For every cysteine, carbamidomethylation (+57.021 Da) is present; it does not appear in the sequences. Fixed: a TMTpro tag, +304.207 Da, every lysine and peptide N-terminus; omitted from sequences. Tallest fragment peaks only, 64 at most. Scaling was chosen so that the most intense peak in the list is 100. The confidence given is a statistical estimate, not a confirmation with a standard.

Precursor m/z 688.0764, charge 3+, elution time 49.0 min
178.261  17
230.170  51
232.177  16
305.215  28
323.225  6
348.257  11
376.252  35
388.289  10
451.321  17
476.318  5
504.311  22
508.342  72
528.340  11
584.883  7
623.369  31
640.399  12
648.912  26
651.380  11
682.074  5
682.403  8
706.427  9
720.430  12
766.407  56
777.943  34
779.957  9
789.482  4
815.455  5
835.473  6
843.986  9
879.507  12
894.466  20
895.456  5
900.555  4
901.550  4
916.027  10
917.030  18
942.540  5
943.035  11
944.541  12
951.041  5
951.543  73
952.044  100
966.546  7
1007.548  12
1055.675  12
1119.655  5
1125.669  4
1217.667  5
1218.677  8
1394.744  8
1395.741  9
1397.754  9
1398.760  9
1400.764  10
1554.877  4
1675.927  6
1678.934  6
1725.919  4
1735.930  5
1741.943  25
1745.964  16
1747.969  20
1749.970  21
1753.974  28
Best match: AQFDQLKDGK
Est. probability: 0.99
Chemical formula: C74[13C]21H155N17[15N]6O26
Error: +1.6 ppm
Intensity explained: 46%
Bonds covered: 9 of 9
Protein: Plectin (Plec, Q9QXS1)
Protein positions: 3470-3479
Organism: Mus musculus
Matched peaks: 305.22 (cleaved tag), 348.26 (a1), 376.25 (b1), 451.32 (y1), 476.32 (a2), 504.31 (b2), 508.34 (y2), 528.34 (y4(2+)), 584.88 (y5(2+)), 623.37 (y3), 640.40 (y6-17(2+)), 648.91 (y6(2+)), 651.38 (b3), 682.07 (prec-18(3+)), 682.40 (prec-17(3+)), 706.43 (y7(2+)), 720.43 (b7(2+)), 766.41 (b4), 777.94 (b8(2+)), 779.96 (y8(2+)), 789.48 (int DQLK), 835.47 (y9-17(2+)), 843.99 (y9(2+)), 894.47 (b5), 1007.55 (b6), 1055.68 (y4), 1554.88 (b8)

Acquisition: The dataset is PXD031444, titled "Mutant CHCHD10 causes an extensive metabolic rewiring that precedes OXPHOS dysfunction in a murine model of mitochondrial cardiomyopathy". Sample from Mus musculus. Sample conditions: material: heart. The protein sample was treated with trypsin for digestion. Tandem mass spectra were obtained on Orbitrap Fusion Lumos by means of HCD fragmentation.